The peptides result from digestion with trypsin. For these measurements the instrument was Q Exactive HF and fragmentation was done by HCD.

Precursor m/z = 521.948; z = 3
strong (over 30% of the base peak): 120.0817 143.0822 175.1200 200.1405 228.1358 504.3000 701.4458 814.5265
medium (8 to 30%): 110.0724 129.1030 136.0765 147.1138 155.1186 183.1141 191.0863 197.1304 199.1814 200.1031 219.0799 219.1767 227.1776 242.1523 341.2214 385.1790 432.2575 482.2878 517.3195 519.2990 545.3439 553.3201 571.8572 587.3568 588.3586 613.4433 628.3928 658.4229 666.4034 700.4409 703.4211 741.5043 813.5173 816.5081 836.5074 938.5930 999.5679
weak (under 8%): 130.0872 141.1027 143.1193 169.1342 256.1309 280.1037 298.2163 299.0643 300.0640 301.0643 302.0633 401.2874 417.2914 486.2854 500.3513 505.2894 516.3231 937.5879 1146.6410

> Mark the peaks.
175.1200: y1 | 482.2878: y4 | 553.3201: y5 | 666.4034: y6 | 836.5074: y8 | 999.5679: y9 | 1146.6410: y10 | 219.0799: b2 | 191.0863: a2 | 110.0724: imm H | 120.0817: imm F | 136.0765: imm Y

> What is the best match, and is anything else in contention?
{"SMAQFYGLLAHVAR": 0.99}

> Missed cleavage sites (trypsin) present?
The peptide contains none.

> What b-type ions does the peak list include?
b2.

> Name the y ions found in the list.
y1, y4, y5, y6, y8, y9 and y10.

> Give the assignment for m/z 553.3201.
The ion y5 gives the peak at m/z 553.3201; it corresponds to the last 5 residues (AHVAR), charge 1+.